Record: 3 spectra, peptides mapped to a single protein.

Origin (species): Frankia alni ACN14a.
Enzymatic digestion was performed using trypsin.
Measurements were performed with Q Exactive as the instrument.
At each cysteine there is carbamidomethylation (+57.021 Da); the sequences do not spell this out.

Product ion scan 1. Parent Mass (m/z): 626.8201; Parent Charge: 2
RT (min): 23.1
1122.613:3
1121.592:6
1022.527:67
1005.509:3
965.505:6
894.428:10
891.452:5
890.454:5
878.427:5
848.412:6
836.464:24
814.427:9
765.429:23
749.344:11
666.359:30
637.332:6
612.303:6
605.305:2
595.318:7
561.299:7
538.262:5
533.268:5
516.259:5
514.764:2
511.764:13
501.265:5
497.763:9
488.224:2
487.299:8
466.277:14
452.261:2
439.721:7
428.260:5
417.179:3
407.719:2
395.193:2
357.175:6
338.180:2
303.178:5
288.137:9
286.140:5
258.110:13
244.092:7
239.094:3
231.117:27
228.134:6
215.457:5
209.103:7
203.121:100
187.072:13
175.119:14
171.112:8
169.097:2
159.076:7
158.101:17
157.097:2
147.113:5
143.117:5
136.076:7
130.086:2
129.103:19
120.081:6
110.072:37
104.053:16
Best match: MVGEAVAEYRK [99%]
What each peak is:
a2 203.121
y9 1022.527
y5 666.359
b2 231.117
y7 836.464
y6 765.429
y1-H2O 129.103
imm(M) 104.053
y3 466.277
internal GE 187.072
y9^2+ 511.764
internal GEA 258.110
b3 288.137
internal AV 171.112
internal GE-CO 159.076
imm(Y) 136.076
y10^2+ 561.299
y4 595.318
y10 1121.592
y8 965.505
internal VGEA 357.175
internal VGE 286.140
y1 147.113
internal AV-CO 143.117
y9-NH3 1005.509
b4 417.179
b5 488.224
y1-NH3 130.086
internal VG 157.097

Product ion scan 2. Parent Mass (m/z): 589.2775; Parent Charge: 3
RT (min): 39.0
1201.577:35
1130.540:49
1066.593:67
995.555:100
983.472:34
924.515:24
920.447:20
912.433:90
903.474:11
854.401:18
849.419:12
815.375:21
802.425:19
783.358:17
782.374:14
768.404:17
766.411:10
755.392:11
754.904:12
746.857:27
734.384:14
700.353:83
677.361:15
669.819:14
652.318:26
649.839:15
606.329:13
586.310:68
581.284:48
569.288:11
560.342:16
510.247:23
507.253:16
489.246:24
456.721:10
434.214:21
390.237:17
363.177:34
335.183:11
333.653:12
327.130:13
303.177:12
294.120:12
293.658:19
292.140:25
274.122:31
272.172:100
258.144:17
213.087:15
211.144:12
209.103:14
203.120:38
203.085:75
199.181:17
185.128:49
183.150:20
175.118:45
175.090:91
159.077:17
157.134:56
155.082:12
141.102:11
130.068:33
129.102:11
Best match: MAAPGHAFAPDNPWQR [99%]
What each peak is:
a2 175.090
y7 912.433
y5 700.353
b2 203.085
y4 586.310
y9 1130.540
internal PGHAFA 581.284
y1 175.118
y10 1201.577
internal APGH 363.177
y8 983.472
b3 274.122
y13^2+ 746.857
internal PGH 292.140
internal PGHAF 510.247
y6 815.375
y4^2+ 293.658
b9 854.401
b8 783.358
internal PD 213.087
y11^2+ 669.819
y14^2+ 782.374
internal HA 209.103
internal PDN 327.130
y2 303.177
internal PG 155.082
y4-NH3 569.288
y7^2+ 456.721

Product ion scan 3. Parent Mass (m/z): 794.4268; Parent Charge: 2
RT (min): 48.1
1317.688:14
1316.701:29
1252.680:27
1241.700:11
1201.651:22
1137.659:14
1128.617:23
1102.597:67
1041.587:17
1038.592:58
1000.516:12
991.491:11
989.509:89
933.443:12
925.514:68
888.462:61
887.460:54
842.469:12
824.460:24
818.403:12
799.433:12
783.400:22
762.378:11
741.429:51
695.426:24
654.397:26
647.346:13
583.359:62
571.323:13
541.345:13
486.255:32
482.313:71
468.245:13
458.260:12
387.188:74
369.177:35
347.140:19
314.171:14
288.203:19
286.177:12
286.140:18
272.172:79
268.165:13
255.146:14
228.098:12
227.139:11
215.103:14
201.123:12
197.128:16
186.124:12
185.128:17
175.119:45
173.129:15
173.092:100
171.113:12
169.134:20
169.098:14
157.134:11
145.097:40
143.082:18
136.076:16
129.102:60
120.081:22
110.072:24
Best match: TAVDVLTM(+15.99)SATPIPR [99%]
What each peak is:
b2 173.092
y9 989.509
y2 272.172
b4 387.188
y4 482.313
y9-CH4SO 925.514
y10 1102.597
y5 583.359
y8 888.462
y10-CH4SO 1038.592
y7 741.429
y1 175.119
a2 145.097
b4-H2O 369.177
b5 486.255
b13-CH4SO 1252.680
y6 654.397
y8-CH4SO 824.460
y11 1201.651
internal AVD 286.140
internal VD 215.103
y2-NH3 255.146
internal VDV 314.171
y11-CH4SO 1137.659
b5-H2O 468.245
internal AV 171.113
a5 458.260

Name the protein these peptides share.
Transcription-repair-coupling factor (mfd, Q0RCG4).

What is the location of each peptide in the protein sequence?
MAAPGHAFAPDNPWQR (668-683), TAVDVLTMSATPIPR (839-853), MVGEAVAEYRK (1070-1080).

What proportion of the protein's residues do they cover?
42 out of 1246 residues (3%).